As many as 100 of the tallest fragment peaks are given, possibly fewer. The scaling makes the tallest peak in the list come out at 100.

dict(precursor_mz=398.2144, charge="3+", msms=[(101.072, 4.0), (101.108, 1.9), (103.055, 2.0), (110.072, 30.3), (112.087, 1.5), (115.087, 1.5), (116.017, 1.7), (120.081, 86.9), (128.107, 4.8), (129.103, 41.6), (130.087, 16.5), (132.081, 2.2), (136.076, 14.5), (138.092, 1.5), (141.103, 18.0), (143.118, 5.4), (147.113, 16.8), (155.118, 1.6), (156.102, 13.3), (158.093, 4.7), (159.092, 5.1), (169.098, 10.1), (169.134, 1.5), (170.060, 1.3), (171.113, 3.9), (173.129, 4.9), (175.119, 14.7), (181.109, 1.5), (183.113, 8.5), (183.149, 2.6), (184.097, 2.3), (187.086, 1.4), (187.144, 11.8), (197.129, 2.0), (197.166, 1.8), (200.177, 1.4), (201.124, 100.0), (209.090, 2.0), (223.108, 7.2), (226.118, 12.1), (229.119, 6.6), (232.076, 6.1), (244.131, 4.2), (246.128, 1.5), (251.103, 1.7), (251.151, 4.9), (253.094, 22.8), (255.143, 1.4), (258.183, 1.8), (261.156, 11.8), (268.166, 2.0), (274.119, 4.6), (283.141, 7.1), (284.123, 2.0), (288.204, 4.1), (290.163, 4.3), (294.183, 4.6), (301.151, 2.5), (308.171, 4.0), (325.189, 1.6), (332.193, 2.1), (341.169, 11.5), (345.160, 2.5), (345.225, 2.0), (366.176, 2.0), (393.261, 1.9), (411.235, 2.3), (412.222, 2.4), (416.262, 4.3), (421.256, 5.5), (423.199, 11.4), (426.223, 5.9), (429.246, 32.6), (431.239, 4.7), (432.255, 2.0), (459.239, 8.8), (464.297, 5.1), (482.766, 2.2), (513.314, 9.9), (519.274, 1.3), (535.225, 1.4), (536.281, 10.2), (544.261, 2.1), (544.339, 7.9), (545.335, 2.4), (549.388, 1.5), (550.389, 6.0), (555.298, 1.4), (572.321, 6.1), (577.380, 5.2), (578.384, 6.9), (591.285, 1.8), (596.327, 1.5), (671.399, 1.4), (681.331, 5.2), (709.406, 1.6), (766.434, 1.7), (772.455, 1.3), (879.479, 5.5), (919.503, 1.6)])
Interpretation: DILGLHDPANK
Probability correct: 99%
Modified residues: none
Formula: C52H85N15O17
Bonds covered: 8 of 10
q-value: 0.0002
Species: Neurospora crassa
Precursor neutral mass: 1191.621 Da
Fragment assignments: 101.108 = Imm-K | 110.072 = Imm-H | 129.103 = y1-H2O | 130.087 = y1-NH3 | 147.113 = y1 | 201.124 = a2 | 229.119 = b2 | 244.131 = y2-NH3 | 261.156 = y2 | 283.141 = int. PAN | 284.123 = int. DPA | 308.171 = int. GLH | 325.189 = b6^2 | 332.193 = y3 | 341.169 = y6^2 | 366.176 = int. LHD | 411.235 = y4-H2O | 412.222 = y4-NH3 | 421.256 = int. LGLH | 423.199 = int. GLHD | 426.223 = y8^2 | 429.246 = y4 | 482.766 = y9^2 | 681.331 = y6

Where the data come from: organism=Neurospora crassa. enzyme=trypsin. The peptides were measured on Q Exactive.